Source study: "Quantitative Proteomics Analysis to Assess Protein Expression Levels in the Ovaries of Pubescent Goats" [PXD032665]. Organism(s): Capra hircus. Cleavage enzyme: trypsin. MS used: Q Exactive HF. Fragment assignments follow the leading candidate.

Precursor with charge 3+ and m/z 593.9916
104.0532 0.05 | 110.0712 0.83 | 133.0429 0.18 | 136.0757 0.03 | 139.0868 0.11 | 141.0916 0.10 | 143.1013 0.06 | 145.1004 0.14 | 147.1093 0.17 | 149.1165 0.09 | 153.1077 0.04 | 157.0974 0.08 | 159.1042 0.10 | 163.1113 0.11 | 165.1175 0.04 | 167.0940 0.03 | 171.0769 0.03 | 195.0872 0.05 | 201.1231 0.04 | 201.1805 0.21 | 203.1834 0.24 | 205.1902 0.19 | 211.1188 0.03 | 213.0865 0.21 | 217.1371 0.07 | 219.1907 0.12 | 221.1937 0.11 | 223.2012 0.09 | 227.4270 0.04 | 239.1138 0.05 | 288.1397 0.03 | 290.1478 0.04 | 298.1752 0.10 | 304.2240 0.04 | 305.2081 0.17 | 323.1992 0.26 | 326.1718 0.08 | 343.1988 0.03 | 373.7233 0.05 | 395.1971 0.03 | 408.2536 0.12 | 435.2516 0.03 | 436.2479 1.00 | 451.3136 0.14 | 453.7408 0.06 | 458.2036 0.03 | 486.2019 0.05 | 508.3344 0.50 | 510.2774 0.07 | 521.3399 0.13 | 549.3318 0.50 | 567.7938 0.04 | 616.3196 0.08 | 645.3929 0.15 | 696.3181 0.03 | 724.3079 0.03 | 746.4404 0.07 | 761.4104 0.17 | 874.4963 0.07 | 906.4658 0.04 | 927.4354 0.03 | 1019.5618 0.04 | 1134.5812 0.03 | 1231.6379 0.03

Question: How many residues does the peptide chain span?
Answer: 10 residues long.

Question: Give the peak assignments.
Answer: 451.31 is y1 +K(itraq8) | 508.33 is y2 +G | 645.39 is y3 +H | 323.20 is y3 2+ | 746.44 is y4 +T | 373.72 is y4 2+ | 906.47 is y5 +C(cam) | 453.74 is y5 2+ | 1019.56 is y6 +L | 510.28 is y6 2+ | 1134.58 is y7 +N(deam) | 567.79 is y7 2+ | 1231.64 is y8 +P | 616.32 is y8 2+ | 436.25 is b1 +(itraq8)-M | 549.33 is b2 +I | 761.41 is b4 +PN(deam) | 874.50 is b5 +L | 408.25 is a1 | 521.34 is a2 | 195.09 is int HG | 211.12 is int TH-CO | 213.09 is int PN(deam) | 239.11 is int TH | 104.05 is imm. M | 110.07 is imm. H | 133.04 is imm. C(cam) | 305.21 is cleaved tag

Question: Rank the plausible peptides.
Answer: (itraq8)-MIPN(deam)LC(cam)THGK(itraq8)
Probability: 0.99
Competing matches: none

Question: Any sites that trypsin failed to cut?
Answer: No site was missed.

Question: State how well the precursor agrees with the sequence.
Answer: Using the theoretical m/z of 593.9950, one obtains an error of -5.8 ppm.

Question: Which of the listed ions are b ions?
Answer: b1, b2, b4 and b5.

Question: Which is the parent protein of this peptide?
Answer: Fibrillin-1 (A0A8C2NW57), residues 1034 to 1043 (shared; other genes: 1).